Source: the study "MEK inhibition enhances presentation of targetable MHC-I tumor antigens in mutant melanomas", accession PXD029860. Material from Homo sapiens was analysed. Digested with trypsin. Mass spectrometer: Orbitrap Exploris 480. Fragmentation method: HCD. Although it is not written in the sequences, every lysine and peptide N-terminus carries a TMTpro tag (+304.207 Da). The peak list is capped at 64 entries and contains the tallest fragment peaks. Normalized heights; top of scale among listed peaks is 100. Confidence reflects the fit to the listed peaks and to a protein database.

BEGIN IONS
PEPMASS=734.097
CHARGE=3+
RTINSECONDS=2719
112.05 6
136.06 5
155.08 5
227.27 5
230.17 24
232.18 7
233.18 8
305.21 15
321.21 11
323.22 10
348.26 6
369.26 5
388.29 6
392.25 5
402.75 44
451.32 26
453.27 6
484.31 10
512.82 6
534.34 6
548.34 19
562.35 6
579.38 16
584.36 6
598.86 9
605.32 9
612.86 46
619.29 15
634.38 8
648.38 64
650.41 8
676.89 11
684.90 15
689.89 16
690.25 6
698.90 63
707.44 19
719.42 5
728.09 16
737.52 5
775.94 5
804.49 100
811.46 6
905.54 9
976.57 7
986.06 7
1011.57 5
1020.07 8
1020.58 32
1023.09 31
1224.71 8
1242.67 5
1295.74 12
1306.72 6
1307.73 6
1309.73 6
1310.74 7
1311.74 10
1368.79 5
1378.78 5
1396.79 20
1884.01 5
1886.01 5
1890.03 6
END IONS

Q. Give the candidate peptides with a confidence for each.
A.
1) KTEGAEATPGAQK (0.99)

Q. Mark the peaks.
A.
155.08 int(PG)
305.21 tag ion
369.26 b1²⁺
402.75 y5²⁺
451.32 y1
453.27 y6²⁺
484.31 b3²⁺
512.82 b4²⁺
548.34 b5²⁺
562.35 y2-NH3
579.38 y2
612.86 b6²⁺
648.38 b7²⁺
650.41 y3
689.89 b8-H2O²⁺
698.90 b8²⁺
707.44 y4
728.09 parent-H2O³⁺
737.52 b1
775.94 b10²⁺
804.49 y5
811.46 b11²⁺
905.54 y6
976.57 y7
1224.71 b6
1295.74 b7
1368.79 a8
1378.78 b8-H2O
1396.79 b8

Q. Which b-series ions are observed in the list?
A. b1, b3, b4, b5, b6, b7, b8, b10 and b11.

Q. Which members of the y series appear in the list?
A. y1, y2, y3, y4, y5, y6 and y7.